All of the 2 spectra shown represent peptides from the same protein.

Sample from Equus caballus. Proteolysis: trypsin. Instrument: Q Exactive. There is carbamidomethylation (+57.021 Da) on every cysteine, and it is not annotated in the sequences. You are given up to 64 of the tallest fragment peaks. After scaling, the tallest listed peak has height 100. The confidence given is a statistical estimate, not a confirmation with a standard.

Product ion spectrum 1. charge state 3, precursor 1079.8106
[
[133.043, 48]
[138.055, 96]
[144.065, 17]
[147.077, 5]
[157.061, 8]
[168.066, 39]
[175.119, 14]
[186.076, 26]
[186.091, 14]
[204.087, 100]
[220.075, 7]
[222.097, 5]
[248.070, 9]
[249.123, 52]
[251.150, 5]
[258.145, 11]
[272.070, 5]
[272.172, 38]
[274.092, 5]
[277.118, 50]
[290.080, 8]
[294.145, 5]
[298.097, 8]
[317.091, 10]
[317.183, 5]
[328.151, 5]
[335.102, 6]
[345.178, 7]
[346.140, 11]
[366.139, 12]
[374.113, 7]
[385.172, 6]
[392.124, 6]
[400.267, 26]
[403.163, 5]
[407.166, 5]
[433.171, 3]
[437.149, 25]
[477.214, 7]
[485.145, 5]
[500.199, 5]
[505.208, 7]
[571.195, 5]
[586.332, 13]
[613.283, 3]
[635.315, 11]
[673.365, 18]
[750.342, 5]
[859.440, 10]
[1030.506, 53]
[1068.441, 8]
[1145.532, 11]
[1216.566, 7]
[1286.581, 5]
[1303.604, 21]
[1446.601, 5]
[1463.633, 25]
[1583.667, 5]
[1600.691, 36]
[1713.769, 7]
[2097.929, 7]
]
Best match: FECSSGLMLDGPTEIHCSADGNWSGEKPR, 99%
Interpreted peaks: 175.119 y(1), 272.172 y(2), 400.267 y(3), 586.332 y(5), 673.365 y(6), 859.440 y(7), 1030.506 y(9), 1145.532 y(10), 1216.566 y(11), 1303.604 y(12), 1463.633 y(13), 1600.691 y(14), 1713.769 y(15), 2097.929 y(19), 277.118 b(2), 437.149 b(3), 1286.581 y(12)-NH3, 1446.601 y(13)-NH3, 1583.667 y(14)-NH3, 249.123 a(2), 220.075 CS-CO internal, 248.070 CS internal, 251.150 IH internal, 258.145 EK internal, 272.070 EC-H2O internal, 290.080 EC internal, 298.097 HC internal, 317.091 CSS-H2O internal, 328.151 PTE internal, 335.102 CSS internal, 345.178 SSGL internal, 385.172 GPTE internal, 392.124 CSSG internal, 133.043 imm. C(cam)

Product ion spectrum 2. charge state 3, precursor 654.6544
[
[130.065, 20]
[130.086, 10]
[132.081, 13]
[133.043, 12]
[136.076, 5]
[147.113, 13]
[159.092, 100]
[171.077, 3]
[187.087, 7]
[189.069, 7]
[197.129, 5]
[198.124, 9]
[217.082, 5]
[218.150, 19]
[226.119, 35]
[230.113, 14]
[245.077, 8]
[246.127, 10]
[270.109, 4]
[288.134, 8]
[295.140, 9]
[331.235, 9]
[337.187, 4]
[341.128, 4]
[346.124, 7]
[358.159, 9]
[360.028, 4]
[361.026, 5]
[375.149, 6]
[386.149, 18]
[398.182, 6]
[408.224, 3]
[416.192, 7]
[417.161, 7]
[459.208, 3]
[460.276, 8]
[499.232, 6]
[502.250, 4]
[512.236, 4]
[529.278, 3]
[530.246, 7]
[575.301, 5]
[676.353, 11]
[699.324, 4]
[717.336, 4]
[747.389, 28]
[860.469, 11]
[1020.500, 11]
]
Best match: GMWTQLPQCIATDELAK, 99%
Interpreted peaks: 147.113 y(1), 218.150 y(2), 331.235 y(3), 460.276 y(4), 575.301 y(5), 676.353 y(6), 747.389 y(7), 860.469 y(8), 1020.500 y(9), 189.069 b(2), 375.149 b(3), 717.336 b(6), 130.086 y(1)-NH3, 699.324 b(6)-H2O, 198.124 PQ-CO internal, 217.082 TD internal, 226.119 PQ internal, 230.113 TQ internal, 245.077 DE internal, 288.134 WT internal, 346.124 TDE internal, 358.159 DEL internal, 386.149 PQC internal, 398.182 WTQ-H2O internal, 416.192 WTQ internal, 417.161 ATDE internal, 459.208 TDEL internal, 499.232 LPQC internal, 529.278 WTQL internal, 133.043 imm. C(cam), 159.092 imm. W

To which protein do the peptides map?
Complement factor H (CFH, F7E3H8).

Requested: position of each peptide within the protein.
FECSSGLMLDGPTEIHCSADGNWSGEKPR (184-212), GMWTQLPQCIATDELAK (744-760).

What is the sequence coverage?
4% coverage, from 46 of 1192 residues.